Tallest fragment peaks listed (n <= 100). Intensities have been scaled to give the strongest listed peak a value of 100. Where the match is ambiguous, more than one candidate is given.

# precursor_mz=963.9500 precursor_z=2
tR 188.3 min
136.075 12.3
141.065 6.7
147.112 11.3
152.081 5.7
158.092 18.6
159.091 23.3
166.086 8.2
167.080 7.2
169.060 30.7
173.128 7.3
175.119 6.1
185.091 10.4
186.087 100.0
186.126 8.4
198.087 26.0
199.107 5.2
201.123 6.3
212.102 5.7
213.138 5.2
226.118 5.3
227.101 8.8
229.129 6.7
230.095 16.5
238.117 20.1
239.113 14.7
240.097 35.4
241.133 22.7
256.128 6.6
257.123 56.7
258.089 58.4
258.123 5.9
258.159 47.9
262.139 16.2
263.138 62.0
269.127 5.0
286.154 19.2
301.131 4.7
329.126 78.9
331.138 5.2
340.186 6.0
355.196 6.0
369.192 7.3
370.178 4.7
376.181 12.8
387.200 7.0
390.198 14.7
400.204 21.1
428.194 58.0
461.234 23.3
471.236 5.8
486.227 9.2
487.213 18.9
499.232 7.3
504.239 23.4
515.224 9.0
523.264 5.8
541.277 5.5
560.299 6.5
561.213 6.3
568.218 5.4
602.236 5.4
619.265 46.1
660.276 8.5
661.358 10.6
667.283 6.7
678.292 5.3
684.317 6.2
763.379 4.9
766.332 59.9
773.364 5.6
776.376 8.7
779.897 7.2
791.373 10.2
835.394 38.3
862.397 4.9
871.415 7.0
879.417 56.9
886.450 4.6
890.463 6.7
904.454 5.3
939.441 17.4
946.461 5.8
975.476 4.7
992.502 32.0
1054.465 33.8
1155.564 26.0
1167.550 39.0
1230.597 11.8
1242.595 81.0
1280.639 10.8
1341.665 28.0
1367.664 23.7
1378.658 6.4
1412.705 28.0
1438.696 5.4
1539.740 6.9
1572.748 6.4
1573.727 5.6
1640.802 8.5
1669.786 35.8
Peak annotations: y1 = 147.112, y2 = 262.139, y3 = 376.181, y4 = 504.239, y5 = 619.265, y6 = 766.332, y7 = 879.417, y8 = 992.502, y9 = 1155.564, y10 = 1242.595, y11 = 1341.665, y12 = 1412.705, y14 = 1669.786, y14(2+) = 835.394, b2 = 186.087, b3 = 257.123, b7 = 684.317, y4-H2O = 486.227, y4-NH3 = 487.213, y5-NH3 = 602.236, y7-NH3 = 862.397, y8-NH3 = 975.476, b2-NH3 = 169.060, b3-H2O = 239.113, b3-NH3 = 240.097, b6-NH3 = 568.218, b7-NH3 = 667.283, a2 = 158.092, a3 = 229.129, internal-PC(cam)-CO = 230.095, internal-PC(cam) = 258.089, internal-APC(cam) = 329.126, internal-PC(cam)AV = 428.194, internal-PC(cam)AVS = 515.224, internal-PC(cam)AVSY = 678.292, immonium Y = 136.075
Peptide call: NAAPC(cam)AVSYLLFDQNDK selected as M+1 [strong]
PTMs: carbamidomethylation on C5 | Molecular formula: C84H128N22O28S | Theoretical neutral mass: 1924.8989 Da | Bonds covered: 14 of 16 | Protein: Cartilage-associated protein (CRTAP, O75718) | Residues: 313-329

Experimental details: Species: Homo sapiens. MS/MS fragmentation: HCD.